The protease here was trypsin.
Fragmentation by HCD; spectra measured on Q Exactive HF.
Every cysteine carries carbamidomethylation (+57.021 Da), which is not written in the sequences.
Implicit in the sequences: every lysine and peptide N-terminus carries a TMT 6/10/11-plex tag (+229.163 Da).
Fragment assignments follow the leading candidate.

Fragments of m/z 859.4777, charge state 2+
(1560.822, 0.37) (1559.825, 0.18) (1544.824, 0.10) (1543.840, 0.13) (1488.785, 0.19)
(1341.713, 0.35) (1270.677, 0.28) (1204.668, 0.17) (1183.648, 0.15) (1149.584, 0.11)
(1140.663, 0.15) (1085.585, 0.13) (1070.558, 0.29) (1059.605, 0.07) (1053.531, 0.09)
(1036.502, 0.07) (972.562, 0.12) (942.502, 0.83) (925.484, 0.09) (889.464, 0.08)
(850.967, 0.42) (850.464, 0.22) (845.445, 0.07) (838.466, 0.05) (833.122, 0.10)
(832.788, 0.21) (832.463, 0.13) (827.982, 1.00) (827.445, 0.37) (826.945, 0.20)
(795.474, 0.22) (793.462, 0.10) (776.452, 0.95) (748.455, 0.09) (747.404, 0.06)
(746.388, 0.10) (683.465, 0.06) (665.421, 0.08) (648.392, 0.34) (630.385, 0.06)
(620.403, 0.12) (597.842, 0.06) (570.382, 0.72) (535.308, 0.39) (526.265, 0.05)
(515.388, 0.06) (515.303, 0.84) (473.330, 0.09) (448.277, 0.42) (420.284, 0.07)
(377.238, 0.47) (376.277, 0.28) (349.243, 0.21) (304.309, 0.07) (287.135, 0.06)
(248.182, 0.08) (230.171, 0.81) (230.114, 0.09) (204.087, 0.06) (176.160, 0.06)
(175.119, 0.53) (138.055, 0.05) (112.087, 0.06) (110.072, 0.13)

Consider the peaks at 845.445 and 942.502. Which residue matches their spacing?
The residue mass of proline (P) is 97.053, which matches the gap of 97.057.

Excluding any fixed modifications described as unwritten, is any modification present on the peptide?
Nope.

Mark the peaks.
175.119 y_1; 845.445 y_7; 942.502 y_8; 1070.558 y_9; 1183.648 y_10; 1270.677 y_11; 1341.713 y_12; 377.238 b_1; 448.277 b_2; 535.308 b_3; 648.392 b_4; 776.452 b_5; 1059.605 b_8; 1543.840 b_12; 287.135 y_2-NH3; 827.445 y_7-H2O; 925.484 y_8-NH3; 1053.531 y_9-NH3; 630.385 b_4-H2O; 349.243 a_1; 420.284 a_2; 748.455 a_5; 850.464 precursor-H2O^2; 850.967 precursor-NH3^2; 526.265 int(PVSNQ); 112.087 imm R-NH3; 230.171 whole tag

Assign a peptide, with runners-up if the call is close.
FASLQPVSNQIER
Match probability: 0.99

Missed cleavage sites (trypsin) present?
No, none.

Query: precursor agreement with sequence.
Error in ppm: +2.7 (calculated m/z 859.4754).